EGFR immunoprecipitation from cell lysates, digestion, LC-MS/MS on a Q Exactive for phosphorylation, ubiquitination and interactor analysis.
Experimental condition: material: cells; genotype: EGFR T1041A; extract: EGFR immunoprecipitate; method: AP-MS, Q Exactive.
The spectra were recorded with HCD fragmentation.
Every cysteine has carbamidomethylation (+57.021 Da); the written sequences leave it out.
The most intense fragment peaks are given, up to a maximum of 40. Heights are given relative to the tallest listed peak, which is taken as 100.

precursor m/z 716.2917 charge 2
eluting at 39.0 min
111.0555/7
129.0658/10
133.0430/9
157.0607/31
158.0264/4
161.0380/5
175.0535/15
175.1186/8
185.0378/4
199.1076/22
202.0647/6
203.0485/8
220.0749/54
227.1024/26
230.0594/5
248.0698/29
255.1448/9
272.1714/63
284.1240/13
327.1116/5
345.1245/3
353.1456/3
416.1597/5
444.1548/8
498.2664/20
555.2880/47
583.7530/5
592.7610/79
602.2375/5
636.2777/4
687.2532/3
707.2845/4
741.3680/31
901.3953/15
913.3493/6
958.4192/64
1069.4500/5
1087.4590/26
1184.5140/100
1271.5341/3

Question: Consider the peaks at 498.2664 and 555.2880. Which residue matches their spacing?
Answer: The residue mass of glycine (G) is 57.0215, which matches the gap of 57.0216.

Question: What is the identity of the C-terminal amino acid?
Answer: Residue: arginine (R).

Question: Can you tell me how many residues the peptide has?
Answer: A total of 12 residues.

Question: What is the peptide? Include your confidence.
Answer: CSPEGCWGPEPR (very high, 99%)

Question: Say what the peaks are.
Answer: y1 (175.1186), y2 (272.1714), y4 (498.2664), y5 (555.2880), y6 (741.3680), y7 (901.3953), y8 (958.4192), y9 (1087.4590), y10 (1184.5140), y10^2+ (592.7610), y11^2+ (636.2777), b2 (248.0698), b3 (345.1245), y2-NH3 (255.1448), y9-H2O (1069.4500), y10-H2O^2+ (583.7530), b2-H2O (230.0594), b3-H2O (327.1116), a1 (133.0430), a2 (220.0749), p-H2O^2+ (707.2845), internal PE-CO (199.1076), internal PE (227.1024), internal PEG (284.1240), internal PEGC (444.1548), internal PEGCWG (687.2532)

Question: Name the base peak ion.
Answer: m/z 1184.5140 is due to y10, that is, the last 10 residues (PEGCWGPEPR), charge 1+.

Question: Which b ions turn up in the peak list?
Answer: b2 and b3.

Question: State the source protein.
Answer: Epidermal growth factor receptor (EGFR, P00533), residues 510 to 521.